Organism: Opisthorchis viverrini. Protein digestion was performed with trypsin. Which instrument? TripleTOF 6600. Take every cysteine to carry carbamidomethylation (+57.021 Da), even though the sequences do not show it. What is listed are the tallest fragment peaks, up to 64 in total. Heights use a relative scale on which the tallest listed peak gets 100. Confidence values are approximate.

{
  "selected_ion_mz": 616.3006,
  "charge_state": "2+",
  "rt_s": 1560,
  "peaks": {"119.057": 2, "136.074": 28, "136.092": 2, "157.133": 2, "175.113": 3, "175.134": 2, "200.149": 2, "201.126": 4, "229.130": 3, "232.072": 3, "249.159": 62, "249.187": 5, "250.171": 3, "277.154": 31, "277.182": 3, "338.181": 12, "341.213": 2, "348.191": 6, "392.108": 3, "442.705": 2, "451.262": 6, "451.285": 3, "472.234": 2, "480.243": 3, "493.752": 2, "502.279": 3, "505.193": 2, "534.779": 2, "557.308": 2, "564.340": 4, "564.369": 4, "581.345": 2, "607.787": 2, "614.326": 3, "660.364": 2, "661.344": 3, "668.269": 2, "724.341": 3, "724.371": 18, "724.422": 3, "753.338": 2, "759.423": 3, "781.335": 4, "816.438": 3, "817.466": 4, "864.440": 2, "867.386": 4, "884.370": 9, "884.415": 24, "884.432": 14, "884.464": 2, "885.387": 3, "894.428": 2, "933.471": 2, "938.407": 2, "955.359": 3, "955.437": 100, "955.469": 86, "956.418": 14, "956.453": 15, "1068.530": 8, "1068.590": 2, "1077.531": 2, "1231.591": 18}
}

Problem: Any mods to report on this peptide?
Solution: Nope.

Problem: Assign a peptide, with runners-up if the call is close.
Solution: YIACCLLYR
Chance of being right: 99%

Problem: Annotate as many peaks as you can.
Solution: 136.074 imm. Y, 232.072 int. AC, 249.159 a2+, 277.154 b2+, 338.181 y2+, 348.191 b3+, 392.108 int. ACC, 442.705 y6++, 451.262 y3+, 534.779 y8++, 564.340 y4+, 607.787 parent-NH3++, 724.371 y5+, 753.338 a6+, 781.335 b6+, 867.386 y6-NH3+, 884.415 y6+, 894.428 b7+, 938.407 y7-NH3+, 955.437 y7+, 1068.530 y8+, 1231.591 parent+